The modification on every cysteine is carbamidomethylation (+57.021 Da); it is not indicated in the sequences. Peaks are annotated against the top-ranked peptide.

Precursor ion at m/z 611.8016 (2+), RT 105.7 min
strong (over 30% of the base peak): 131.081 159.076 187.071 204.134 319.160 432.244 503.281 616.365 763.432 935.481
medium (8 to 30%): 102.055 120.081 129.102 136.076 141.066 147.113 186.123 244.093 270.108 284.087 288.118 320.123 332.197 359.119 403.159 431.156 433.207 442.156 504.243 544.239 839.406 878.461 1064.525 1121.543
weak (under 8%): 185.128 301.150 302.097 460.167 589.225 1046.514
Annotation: y1 at 147.11; y2 at 204.13; y3 at 319.16; y4 at 432.24; y5 at 503.28; y6 at 616.37; y7 at 763.43; y10 at 1064.53; y11 at 1121.54; b2 at 159.08; b5 at 460.17; y1-H2O at 129.10; y2-H2O at 186.12; y3-H2O at 301.15; y10-H2O at 1046.51; b2-H2O at 141.07; b5-H2O at 442.16; b6-H2O at 589.23; a2 at 131.08; LA internal at 185.13; GE internal at 187.07; S[Formyl]GE-H2O internal at 284.09; S[Formyl]GE internal at 302.10; FLA internal at 332.20; GS[Formyl]GE internal at 359.12; Imm-E at 102.06; Imm-F at 120.08
What it could be:
1. TGS[Formyl]GEFLALDGK (0.85)
2. none of these (0.15)
Chemical formula: C53H83N13O20
Calculated monoisotopic mass: 1221.5877 Da
Precursor error: +0.7 ppm
Backbone bonds with an ion: 9 of 11
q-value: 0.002
Observed mass: 1221.589 Da

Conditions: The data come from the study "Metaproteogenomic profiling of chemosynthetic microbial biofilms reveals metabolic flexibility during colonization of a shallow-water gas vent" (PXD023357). Recorded for this sample: organism: microbial mat metagenome (Epsilon- and Gammaproteobacteria); material: filamentous microbial biofilm; setting: shallow-water marine gas vent, about 3 m depth; extract: total protein, Laemmli buffer and urea, in-gel trypsin digest; method: label-free nanoLC-MS/MS, C18, Q Exactive HF, data-dependent acquisition. The protease used was trypsin.